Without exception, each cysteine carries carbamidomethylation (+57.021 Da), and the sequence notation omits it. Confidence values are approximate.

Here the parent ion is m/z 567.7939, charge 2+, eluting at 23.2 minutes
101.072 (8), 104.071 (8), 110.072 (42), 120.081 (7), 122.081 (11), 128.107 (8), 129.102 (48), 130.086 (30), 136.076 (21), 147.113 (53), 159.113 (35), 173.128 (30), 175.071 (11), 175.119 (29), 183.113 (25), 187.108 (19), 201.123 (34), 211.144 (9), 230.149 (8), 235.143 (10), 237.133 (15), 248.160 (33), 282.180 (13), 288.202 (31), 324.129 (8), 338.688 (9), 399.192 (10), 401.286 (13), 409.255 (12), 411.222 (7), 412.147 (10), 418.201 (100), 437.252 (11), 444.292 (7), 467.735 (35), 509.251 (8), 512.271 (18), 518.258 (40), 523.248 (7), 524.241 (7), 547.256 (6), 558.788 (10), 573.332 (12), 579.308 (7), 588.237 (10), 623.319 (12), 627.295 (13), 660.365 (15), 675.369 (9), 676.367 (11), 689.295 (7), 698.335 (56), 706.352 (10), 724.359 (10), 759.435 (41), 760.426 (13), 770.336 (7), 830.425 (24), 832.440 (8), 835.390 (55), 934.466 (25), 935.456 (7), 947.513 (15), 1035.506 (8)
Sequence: VTVHADTYTK (prob. 99%)
Modifications: none | Elemental formula: C50H79N13O17 | Mass error: +1.4 ppm | Matched intensity: 64% | Backbone bonds with an ion: 9 of 9 | Precursor neutral mass: 1133.573 Da | Order taken from the database: none
Peaks accounted for: y(7) 2+ (418.201), y(6) (698.335), y(7) (835.390), y(1) (147.113), y(1)-H2O (129.102), imm. H (110.072), y(9) 2+ (518.258), y(8) 2+ (467.735), b(2) (201.123), y(2) (248.160), y(1)-NH3 (130.086), a(2) (173.128), y(8) (934.466), b(2)-H2O (183.113), imm. Y (136.076), y(4) (512.271), int VH (237.133), b(3)-H2O (282.180), y(5) (627.295), a(4) (409.255), b(6) (623.319), b(4) (437.252), p-H2O 2+ (558.788), b(7)-H2O (706.352), b(7) (724.359), y(9) (1035.506), y(9)-H2O 2+ (509.251), y(2)-H2O (230.149), int HAD (324.129), y(3) (411.222)

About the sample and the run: Organism(s): Marchantia polymorpha. Enzyme used for proteolysis: trypsin. Instrument: Q Exactive Plus; fragmentation: HCD.